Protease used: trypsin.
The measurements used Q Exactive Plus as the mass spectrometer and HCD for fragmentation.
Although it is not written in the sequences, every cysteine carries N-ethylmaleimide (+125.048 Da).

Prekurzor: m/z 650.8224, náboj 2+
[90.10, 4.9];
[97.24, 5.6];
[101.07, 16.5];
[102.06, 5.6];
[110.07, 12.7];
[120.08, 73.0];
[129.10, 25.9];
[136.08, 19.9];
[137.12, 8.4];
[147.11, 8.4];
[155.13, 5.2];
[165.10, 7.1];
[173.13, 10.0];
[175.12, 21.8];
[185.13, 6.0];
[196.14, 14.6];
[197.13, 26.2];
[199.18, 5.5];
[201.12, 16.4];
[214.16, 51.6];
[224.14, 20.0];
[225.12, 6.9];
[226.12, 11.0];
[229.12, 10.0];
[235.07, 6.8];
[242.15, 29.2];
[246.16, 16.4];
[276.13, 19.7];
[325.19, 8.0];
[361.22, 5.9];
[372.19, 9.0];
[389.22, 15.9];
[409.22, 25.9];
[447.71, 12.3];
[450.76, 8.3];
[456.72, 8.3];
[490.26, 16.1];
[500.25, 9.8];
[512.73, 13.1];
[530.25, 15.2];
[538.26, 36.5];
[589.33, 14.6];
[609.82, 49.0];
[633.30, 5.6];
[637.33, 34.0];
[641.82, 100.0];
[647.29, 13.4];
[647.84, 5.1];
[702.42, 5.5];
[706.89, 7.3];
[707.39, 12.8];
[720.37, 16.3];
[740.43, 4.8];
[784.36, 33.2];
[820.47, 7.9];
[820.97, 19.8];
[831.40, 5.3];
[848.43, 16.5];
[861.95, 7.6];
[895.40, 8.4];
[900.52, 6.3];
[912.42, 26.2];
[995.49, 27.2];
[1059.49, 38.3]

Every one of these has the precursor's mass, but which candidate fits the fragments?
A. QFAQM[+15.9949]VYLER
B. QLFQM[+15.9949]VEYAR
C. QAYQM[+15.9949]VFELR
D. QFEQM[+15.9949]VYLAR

Option B. Counting the matched b and y ions gives 2 for A, 12 for B, 1 for C and 3 for D.

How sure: 0.99
Peak identities: 175.12 y1, 246.16 y2, 409.22 y3, 538.26 y4, 637.33 y5, 784.36 y6, 912.42 y7, 456.72 y7++, 1059.49 y8, 530.25 y8++, 242.15 b2, 389.22 b3, 720.37 y6-CH4SO, 848.43 y7-CH4SO, 895.40 y7-NH3, 447.71 y7-H2O++, 995.49 y8-CH4SO, 224.14 b2-H2O, 225.12 b2-NH3, 372.19 b3-NH3, 500.25 b4-NH3, 647.29 b5-NH3, 101.07 a1, 214.16 a2, 361.22 a3, 641.82 parent-H2O++, 201.12 VE-CO internal, 229.12 VE internal, 276.13 FQ internal, 102.06 immonium E, 120.08 immonium F, 136.08 immonium Y